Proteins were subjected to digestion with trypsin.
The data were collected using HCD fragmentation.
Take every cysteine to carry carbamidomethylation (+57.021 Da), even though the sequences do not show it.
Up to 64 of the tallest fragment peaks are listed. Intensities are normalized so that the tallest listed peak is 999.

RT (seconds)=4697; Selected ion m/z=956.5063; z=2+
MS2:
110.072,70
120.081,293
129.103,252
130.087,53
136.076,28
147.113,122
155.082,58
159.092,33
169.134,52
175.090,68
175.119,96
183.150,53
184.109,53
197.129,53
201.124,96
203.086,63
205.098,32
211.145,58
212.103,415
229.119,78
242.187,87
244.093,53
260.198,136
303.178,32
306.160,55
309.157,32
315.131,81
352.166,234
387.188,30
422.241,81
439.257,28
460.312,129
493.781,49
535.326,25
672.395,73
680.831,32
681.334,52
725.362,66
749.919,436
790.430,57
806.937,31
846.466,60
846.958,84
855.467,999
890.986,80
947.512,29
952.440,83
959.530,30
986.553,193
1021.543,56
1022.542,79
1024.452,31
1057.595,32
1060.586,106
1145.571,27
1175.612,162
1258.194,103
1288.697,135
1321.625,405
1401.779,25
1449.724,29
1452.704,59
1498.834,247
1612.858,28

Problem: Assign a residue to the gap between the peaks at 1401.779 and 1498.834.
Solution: The two peaks differ by 97.055; this matches proline (P), residue mass 97.053.

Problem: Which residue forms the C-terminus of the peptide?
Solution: Lysine (K).

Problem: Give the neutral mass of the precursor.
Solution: 1910.998 Da, where the mass equals 2 times (m/z − 1.00728).

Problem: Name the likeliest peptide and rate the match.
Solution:
1) MAPNPLLDTMRPDSLLK: very high, 99%

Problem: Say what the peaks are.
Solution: 129.10 = y1-H2O; 130.09 = y1-NH3; 147.11 = y1; 175.09 = a2; 183.15 = internal PL-CO; 184.11 = internal PN-CO; 201.12 = internal SL; 203.09 = b2; 211.15 = internal PL; 212.10 = internal PN; 229.12 = internal LD; 242.19 = y2-H2O; 260.20 = y2; 309.16 = internal PNP; 422.24 = internal PNPL; 439.26 = internal PLLD; 460.31 = y4; 535.33 = internal PNPLL; 672.40 = y6; 749.92 = y13++; 806.94 = y14++; 846.47 = y15-H2O++; 846.96 = y15-NH3++; 855.47 = y15++; 890.99 = y16++; 947.51 = p-H2O++; 959.53 = y8; 1060.59 = y9; 1175.61 = y10; 1288.70 = y11; 1401.78 = y12; 1452.70 = b13; 1498.83 = y13
Likely co-fragmented peptide: GFFIKPTVFGGVQDDMR, 2+, precursor 957.48. Ions: 175.12 = y1; 205.10 = b2; 306.16 = y2; 352.17 = b3; 1024.45 = y9; 1321.63 = y12; 1449.72 = y13